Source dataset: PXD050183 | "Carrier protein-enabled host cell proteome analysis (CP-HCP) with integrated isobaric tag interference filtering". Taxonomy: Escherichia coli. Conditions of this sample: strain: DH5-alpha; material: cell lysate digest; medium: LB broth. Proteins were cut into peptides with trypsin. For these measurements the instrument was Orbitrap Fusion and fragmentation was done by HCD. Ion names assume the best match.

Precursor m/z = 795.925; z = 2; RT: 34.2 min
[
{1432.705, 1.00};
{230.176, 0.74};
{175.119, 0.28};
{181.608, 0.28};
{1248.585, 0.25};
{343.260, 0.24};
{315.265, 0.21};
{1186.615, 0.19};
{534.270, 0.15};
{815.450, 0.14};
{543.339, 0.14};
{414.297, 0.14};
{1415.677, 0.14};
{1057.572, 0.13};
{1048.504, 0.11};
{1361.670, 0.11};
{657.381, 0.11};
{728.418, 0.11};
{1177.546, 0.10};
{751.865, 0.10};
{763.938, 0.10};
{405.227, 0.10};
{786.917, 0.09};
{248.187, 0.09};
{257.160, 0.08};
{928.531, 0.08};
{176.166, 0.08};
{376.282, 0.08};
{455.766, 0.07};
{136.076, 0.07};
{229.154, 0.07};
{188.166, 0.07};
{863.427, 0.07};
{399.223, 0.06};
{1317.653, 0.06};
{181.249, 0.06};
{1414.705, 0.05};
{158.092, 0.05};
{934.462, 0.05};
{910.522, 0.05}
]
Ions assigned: y1-17 at 158.092, y1 at 175.119, y2-17 at 257.160, a1 at 315.265, b1 at 343.260, y3 at 405.227, b2 at 414.297, y4 at 534.270, b3 at 543.339, b4 at 657.381, b5 at 728.418, precursor-18^2 at 786.917, b6 at 815.450, y7 at 863.427, b7-18 at 910.522, b7 at 928.531, y8 at 934.462, y9 at 1048.504, b8 at 1057.572, y10 at 1177.546, b9 at 1186.615, y11 at 1248.585, b10 at 1317.653
Peptide: [+229.1629]-LAENASLEEMVR
Confidence: 0.99
Modified residues: a TMT 6/10/11-plex tag on the N-terminus; Elemental formula: C64[13C]4H116N17[15N]O23S; Calculated monoisotopic mass: 1589.8286 Da; Bonds covered: 11 of 11; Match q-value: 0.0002